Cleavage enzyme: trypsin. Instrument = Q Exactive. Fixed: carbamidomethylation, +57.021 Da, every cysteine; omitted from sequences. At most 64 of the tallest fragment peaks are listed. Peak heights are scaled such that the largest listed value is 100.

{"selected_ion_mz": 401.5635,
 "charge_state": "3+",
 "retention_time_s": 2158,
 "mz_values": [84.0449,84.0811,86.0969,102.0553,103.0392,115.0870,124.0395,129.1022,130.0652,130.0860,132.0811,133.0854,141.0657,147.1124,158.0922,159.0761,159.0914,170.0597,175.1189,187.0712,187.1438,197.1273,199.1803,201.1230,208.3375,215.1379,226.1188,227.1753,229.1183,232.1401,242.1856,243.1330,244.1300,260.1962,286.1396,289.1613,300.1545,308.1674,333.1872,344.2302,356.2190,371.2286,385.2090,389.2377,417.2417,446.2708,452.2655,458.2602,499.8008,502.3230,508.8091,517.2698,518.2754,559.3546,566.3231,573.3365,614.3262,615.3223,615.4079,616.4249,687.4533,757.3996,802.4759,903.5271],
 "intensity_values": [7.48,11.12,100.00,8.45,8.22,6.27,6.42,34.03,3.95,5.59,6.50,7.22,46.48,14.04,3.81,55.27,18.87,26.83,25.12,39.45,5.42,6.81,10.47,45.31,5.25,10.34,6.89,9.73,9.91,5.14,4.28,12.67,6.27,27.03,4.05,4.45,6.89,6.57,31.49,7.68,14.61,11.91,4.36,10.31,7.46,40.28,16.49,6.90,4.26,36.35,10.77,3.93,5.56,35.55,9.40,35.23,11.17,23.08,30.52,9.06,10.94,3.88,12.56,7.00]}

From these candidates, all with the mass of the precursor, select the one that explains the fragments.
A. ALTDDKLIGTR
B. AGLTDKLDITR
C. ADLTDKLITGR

Option: C; peptide: ADLTDKLITGR. Ion matches (b and y): 9 for A, 2 for B and 15 for C.

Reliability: very high
Peak identities: imm K-NH3 at 84.0811, imm L/I at 86.0969, y1-NH3 at 158.0922, a2 at 159.0761, y1 at 175.1189, b2 at 187.0712, LT-CO internal at 187.1438, LT-H2O internal at 197.1273, LI-CO internal at 199.1803, DL-CO internal at 201.1230, LT internal at 215.1379, LI internal at 227.1753, DL internal at 229.1183, y2 at 232.1401, KL internal at 242.1856, DK internal at 244.1300, b3 at 300.1545, y3 at 333.1872, y6^2+ at 344.2302, y4 at 446.2708, y8^2+ at 452.2655, LTDK internal at 458.2602, y9-H2O^2+ at 499.8008, y9^2+ at 508.8091, y5 at 559.3546, y10^2+ at 566.3231, y6 at 687.4533, b7 at 757.3996, y7 at 802.4759, y8 at 903.5271